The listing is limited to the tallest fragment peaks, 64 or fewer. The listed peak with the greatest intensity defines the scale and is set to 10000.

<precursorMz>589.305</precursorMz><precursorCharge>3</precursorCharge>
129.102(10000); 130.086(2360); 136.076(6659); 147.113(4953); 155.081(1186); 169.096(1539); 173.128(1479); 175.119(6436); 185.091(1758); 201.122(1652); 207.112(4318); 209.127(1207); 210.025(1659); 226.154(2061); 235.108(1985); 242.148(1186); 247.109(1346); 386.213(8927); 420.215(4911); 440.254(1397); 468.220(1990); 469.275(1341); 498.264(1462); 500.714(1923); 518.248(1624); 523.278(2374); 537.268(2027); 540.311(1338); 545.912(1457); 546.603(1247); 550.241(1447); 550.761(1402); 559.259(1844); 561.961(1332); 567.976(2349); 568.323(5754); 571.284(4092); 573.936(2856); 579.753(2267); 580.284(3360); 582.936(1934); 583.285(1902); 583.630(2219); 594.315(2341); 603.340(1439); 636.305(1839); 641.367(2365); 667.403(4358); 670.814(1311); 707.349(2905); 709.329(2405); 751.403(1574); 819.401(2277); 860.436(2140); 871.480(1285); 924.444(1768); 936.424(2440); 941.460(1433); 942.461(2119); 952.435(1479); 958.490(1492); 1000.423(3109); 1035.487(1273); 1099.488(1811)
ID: KPSIAAVVGSM[Oxidation]DAHPNR
Reliability: 99%
Theoretical neutral mass: 1764.8941 Da | Bonds covered: 10 of 16 | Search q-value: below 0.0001 | Species: Mus musculus
Peak assignments:
129.102(10000) (?); 130.086(2360) (?); 136.076(6659) (?); 147.113(4953) (?); 155.081(1186) (?); 169.096(1539) (?); 173.128(1479) (?); 175.119(6436) (y1); 185.091(1758) (?); 201.122(1652) (?); 207.112(4318) (?); 209.127(1207) (b2-NH3); 210.025(1659) (?); 226.154(2061) (b2); 235.108(1985) (?); 242.148(1186) (internal-AAV); 247.109(1346) (?); 386.213(8927) (y3); 420.215(4911) (?); 440.254(1397) (?); 468.220(1990) (?); 469.275(1341) (?); 498.264(1462) (?); 500.714(1923) (y9^2); 518.248(1624) (y10-CH4SO^2); 523.278(2374) (y4); 537.268(2027) (?); 540.311(1338) (?); 545.912(1457) (?); 546.603(1247) (y16^3); 550.241(1447) (y10^2); 550.761(1402) (?); 559.259(1844) (?); 561.961(1332) (?); 567.976(2349) (?); 568.323(5754) (?); 571.284(4092) (?); 573.936(2856) (?); 579.753(2267) (?); 580.284(3360) (?); 582.936(1934) (?); 583.285(1902) (?); 583.630(2219) (precursor-NH3^3); 594.315(2341) (y5); 603.340(1439) (?); 636.305(1839) (?); 641.367(2365) (?); 667.403(4358) (b7); 670.814(1311) (y13^2); 707.349(2905) (?); 709.329(2405) (y6); 751.403(1574) (?); 819.401(2277) (y16^2); 860.436(2140) (?); 871.480(1285) (?); 924.444(1768) (?); 936.424(2440) (y9-CH4SO); 941.460(1433) (?); 942.461(2119) (?); 952.435(1479) (?); 958.490(1492) (?); 1000.423(3109) (y9); 1035.487(1273) (y10-CH4SO); 1099.488(1811) (y10)

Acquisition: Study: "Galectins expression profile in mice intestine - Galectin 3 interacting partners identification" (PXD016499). Sample: Mus musculus. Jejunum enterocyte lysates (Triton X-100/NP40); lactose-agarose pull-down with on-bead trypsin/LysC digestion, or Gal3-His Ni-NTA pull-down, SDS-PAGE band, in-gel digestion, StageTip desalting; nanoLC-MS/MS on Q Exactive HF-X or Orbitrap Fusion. The sample: strain: C57BL/6; material: jejunum enterocytes. The proteins were cleaved with trypsin. The fragmentation method was HCD.